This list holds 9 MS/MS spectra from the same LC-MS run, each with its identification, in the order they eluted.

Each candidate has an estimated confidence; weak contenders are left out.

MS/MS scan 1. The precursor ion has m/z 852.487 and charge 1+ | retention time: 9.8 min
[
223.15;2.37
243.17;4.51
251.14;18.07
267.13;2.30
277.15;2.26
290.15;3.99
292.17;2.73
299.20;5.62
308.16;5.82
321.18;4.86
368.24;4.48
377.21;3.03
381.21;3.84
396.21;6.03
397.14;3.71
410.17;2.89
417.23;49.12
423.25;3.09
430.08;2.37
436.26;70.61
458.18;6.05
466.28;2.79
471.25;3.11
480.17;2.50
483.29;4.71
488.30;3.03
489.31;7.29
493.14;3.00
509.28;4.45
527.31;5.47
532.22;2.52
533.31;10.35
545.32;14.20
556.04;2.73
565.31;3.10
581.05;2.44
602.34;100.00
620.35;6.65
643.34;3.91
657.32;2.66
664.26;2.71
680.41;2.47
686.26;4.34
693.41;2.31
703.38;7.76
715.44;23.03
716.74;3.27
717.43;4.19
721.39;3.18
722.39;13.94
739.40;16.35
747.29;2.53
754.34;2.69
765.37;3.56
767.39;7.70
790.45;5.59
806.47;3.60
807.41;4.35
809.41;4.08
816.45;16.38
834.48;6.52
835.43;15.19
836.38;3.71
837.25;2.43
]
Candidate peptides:
- HIGKPSTI (confidence 99%)
Intensity explained: 59%
Explained peaks: 602.34 y6 | 436.26 b4 | 417.23 y4 | 715.44 y7 | 251.14 b2 | 545.32 y5 | 533.31 b5 | 703.38 b7-H2O | 620.35 b6 | 834.48 p-H2O | 308.16 b3 | 527.31 y5-H2O | 721.39 b7 | 223.15 a2 | 693.41 a7

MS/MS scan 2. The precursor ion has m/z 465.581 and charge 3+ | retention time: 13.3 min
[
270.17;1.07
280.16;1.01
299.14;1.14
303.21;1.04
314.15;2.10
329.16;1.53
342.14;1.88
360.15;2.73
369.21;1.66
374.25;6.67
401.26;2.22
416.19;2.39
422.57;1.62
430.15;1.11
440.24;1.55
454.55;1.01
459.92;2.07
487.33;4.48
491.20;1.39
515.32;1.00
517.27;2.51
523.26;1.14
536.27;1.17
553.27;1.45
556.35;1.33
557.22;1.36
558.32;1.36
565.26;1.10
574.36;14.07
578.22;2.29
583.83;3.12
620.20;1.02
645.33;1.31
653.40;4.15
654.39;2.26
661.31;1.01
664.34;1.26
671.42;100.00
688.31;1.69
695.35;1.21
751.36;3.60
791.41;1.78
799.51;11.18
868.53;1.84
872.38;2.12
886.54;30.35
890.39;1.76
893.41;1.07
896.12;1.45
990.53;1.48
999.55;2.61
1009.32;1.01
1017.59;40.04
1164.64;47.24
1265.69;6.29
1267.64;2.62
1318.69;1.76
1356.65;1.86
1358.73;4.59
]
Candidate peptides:
- ETFMSKPSIAKR (confidence 99%)
Intensity explained: 82%
Explained peaks: 671.42 y6 | 1164.64 y10 | 1017.59 y9 | 886.54 y8 | 574.36 y5 | 799.51 y7 | 374.25 y3 | 1265.69 y11 | 487.33 y4 | 653.40 y6-H2O | 360.15 b3-H2O | 999.55 y9-H2O | 578.22 b5-H2O | 654.39 y6-NH3 | 459.92 p-NH3 3+ | 868.53 y8-H2O | 890.39 b8-H2O | 369.21 internal PSIA | 422.57 y11 3+ | 491.20 b4-H2O | 556.35 y5-H2O | 303.21 y2

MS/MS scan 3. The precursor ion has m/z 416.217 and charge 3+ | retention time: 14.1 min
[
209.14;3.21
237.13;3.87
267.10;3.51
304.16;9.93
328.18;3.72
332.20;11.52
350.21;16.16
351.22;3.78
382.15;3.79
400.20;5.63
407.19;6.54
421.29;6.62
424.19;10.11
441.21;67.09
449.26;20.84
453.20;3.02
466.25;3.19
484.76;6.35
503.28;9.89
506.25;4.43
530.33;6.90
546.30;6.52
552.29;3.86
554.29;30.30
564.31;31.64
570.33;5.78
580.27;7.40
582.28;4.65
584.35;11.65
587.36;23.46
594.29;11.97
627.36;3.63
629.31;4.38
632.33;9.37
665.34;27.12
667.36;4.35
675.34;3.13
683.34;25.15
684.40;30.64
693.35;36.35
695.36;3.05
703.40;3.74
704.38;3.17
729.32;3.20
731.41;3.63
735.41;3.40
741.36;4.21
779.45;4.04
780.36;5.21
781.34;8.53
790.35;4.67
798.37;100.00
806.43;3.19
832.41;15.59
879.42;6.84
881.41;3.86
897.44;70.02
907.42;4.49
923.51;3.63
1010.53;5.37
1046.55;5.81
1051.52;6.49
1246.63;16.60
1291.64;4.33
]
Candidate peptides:
- HVIVDEIHER (confidence 99%)
Intensity explained: 59%
Explained peaks: 798.37 y6 | 897.44 y7 | 441.21 y3 | 693.35 b6 | 564.31 b5 | 554.29 y4 | 683.34 y5 | 1246.63 p | 350.21 b3 | 424.19 y3-NH3 | 304.16 y2 | 781.34 y6-NH3 | 879.42 y7-H2O | 546.30 b5-H2O | 1010.53 y8 | 780.36 y6-H2O | 237.13 b2 | 328.18 internal IVD | 267.10 internal HE | 209.14 a2 | 806.43 b7 | 675.34 b6-H2O

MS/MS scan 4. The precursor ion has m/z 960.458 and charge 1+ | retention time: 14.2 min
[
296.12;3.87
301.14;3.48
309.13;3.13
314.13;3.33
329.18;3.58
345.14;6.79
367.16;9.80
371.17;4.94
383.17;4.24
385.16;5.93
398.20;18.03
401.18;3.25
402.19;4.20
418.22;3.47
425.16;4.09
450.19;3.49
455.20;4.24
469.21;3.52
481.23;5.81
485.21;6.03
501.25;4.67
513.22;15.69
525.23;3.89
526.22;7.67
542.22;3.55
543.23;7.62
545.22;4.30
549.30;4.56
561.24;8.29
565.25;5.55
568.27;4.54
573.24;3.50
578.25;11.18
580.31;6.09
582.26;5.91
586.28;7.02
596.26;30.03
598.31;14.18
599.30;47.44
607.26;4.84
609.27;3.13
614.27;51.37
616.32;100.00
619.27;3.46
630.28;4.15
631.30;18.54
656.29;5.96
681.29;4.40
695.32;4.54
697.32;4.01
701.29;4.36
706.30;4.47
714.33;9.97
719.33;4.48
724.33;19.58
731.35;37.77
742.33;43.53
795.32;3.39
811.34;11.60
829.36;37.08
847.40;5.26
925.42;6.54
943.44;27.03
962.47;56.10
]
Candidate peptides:
- TQDPTAQSL (confidence 99%)
Intensity explained: 66%
Explained peaks: 616.32 y6 | 614.27 b6 | 599.30 y6-NH3 | 742.33 b7 | 731.35 y7 | 829.36 b8 | 596.26 b6-H2O | 943.44 p-NH3 | 724.33 b7-H2O | 398.20 internal PTAQ | 598.31 y6-H2O | 811.34 b8-H2O | 714.33 y7-NH3 | 526.22 b5-NH3 | 543.23 b5 | 586.28 a6 | 345.14 b3 | 385.16 internal DPTA | 501.25 y5-H2O | 425.16 b4-NH3 | 525.23 b5-H2O | 296.12 internal DPT-H2O | 329.18 y3-H2O | 301.14 internal TAQ | 418.22 y4 | 314.13 internal DPT

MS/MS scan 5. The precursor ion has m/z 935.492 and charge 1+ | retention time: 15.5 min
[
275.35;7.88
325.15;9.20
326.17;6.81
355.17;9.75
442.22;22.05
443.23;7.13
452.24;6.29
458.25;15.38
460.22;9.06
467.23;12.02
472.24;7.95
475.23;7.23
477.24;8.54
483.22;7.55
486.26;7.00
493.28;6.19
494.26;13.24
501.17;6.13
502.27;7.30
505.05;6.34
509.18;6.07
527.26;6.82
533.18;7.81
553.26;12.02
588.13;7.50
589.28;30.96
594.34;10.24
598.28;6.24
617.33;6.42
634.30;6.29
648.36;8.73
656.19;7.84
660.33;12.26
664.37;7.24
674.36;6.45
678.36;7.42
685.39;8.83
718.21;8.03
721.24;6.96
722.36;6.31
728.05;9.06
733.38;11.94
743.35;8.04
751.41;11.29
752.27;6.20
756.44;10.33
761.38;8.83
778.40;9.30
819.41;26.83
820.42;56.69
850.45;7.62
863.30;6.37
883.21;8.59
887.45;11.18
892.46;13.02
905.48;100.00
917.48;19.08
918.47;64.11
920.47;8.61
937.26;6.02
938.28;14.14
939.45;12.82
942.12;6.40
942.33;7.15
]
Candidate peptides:
- SPSAVFATR (confidence 99%)
Intensity explained: 30%
Explained peaks: 918.47 p-NH3 | 589.28 b6 | 442.22 b5 | 917.48 p-H2O | 494.26 y4 | 660.33 b7 | 733.38 y7-H2O | 751.41 y7 | 325.15 b4-H2O | 761.38 b8 | 477.24 y4-NH3 | 743.35 b8-H2O | 502.27 internal PSAVF | 664.37 y6 | 443.23 b5 isotope

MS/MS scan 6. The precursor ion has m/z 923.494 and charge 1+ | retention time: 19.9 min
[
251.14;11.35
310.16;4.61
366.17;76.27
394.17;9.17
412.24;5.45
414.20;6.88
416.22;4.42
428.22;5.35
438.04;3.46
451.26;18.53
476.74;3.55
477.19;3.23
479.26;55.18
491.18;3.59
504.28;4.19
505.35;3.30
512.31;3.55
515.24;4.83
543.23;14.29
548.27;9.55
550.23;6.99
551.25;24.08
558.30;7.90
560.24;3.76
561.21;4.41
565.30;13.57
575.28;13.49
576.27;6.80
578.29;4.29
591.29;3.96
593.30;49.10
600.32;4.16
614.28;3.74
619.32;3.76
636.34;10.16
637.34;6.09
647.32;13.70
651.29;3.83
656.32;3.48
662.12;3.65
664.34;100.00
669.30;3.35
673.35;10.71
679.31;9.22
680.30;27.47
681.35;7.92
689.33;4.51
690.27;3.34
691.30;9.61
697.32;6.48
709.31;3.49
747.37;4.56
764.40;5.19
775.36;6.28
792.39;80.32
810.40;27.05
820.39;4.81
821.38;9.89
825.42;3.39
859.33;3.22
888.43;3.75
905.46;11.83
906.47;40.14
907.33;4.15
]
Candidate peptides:
- LHDINAQL (confidence 99%)
Intensity explained: 64%
Explained peaks: 664.34 b6 | 792.39 b7 | 366.17 b3 | 479.26 b4 | 593.30 b5 | 906.47 p-NH3 | 810.40 y7 | 451.26 a4 | 647.32 b6-NH3 | 565.30 a5 | 575.28 b5-H2O | 673.35 y6 | 636.34 a6 | 414.20 internal DINA | 576.27 b5-NH3 | 775.36 b7-NH3 | 764.40 a7 | 656.32 y6-NH3

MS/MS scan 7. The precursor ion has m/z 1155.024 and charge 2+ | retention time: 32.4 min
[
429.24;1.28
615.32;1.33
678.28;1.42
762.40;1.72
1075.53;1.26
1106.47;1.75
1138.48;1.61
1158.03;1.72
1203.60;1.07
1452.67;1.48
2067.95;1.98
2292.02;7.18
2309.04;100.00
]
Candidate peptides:
- NQSQGYNQWQQGQFWGQKP (confidence 90%)
Intensity explained: 89%
Explained peaks: 2309.04 p | 1106.47 b9 | 762.40 y6 | 678.28 b6 | 615.32 y5 | 429.24 y4 | 1075.53 y9 | 1203.60 y10

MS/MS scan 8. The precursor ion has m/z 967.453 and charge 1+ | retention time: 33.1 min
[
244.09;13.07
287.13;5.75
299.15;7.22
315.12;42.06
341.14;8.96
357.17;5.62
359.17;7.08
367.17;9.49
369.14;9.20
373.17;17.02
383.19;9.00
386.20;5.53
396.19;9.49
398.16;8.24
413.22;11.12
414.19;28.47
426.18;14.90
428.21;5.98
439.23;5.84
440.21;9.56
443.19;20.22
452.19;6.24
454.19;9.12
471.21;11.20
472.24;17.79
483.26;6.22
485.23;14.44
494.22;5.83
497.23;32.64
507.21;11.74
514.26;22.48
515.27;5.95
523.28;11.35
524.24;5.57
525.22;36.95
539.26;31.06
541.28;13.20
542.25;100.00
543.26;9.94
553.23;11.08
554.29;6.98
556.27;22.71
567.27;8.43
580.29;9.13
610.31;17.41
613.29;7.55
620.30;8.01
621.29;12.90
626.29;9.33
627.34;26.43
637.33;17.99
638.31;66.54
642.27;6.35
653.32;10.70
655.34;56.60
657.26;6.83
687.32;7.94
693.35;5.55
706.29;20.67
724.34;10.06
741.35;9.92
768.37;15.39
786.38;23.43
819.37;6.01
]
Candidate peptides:
- NEAVGALMY (confidence 99%)
Intensity explained: 56%
Explained peaks: 542.25 b6 | 638.31 b7-NH3 | 655.34 b7 | 315.12 b3 | 525.22 b6-NH3 | 497.23 y4 | 414.19 b4 | 627.34 a7 | 786.38 b8 | 514.26 a6 | 637.33 b7-H2O | 768.37 b8-H2O | 244.09 b2 | 471.21 b5 | 653.32 y6 | 724.34 y7 | 543.26 b6 isotope | 396.19 b4-H2O | 454.19 b5-NH3 | 287.13 a3 | 357.17 internal EAVG | 524.24 b6-H2O | 386.20 a4

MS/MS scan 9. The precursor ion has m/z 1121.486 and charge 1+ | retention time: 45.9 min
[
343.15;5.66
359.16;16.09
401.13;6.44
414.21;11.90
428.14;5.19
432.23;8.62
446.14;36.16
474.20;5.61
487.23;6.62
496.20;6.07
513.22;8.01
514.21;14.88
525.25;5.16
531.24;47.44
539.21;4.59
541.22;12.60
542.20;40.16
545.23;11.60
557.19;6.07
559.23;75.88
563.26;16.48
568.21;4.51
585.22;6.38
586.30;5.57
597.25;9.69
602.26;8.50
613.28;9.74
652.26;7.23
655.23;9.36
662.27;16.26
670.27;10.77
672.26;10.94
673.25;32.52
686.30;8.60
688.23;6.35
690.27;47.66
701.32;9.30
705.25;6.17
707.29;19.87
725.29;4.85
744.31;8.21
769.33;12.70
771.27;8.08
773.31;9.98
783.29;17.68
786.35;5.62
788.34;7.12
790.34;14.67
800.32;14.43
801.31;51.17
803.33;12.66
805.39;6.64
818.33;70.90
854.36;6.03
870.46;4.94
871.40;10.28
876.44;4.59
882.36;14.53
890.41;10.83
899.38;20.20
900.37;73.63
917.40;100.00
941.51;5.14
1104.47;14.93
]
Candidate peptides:
- SEDNIMQVW (confidence 99%)
Intensity explained: 68%
Explained peaks: 917.40 b8 | 559.23 b5 | 900.37 b8-NH3 | 818.33 b7 | 801.31 b7-NH3 | 690.27 b6 | 531.24 a5 | 542.20 b5-NH3 | 446.14 b4 | 673.25 b6-NH3 | 899.38 b8-H2O | 563.26 y4 | 662.27 a6 | 1104.47 p-NH3 | 790.34 a7 | 800.32 b7-H2O | 541.22 b5-H2O | 414.21 y3-H2O | 672.26 b6-H2O | 432.23 y3 | 487.23 internal NIMQ | 343.15 internal DNI | 474.20 internal DNIM | 428.14 b4-H2O

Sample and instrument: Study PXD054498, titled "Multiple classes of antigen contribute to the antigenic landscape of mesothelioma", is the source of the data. The sample under study is from Homo sapiens. Recorded for this sample: material: pleural effusion cells; clinical group: epithelioid malignant pleural mesothelioma; extract: HLA class I peptides (W6/32 immunoprecipitation). Digestion enzyme: none used. Instrument for these spectra: Bruker Daltonics timsTOF series.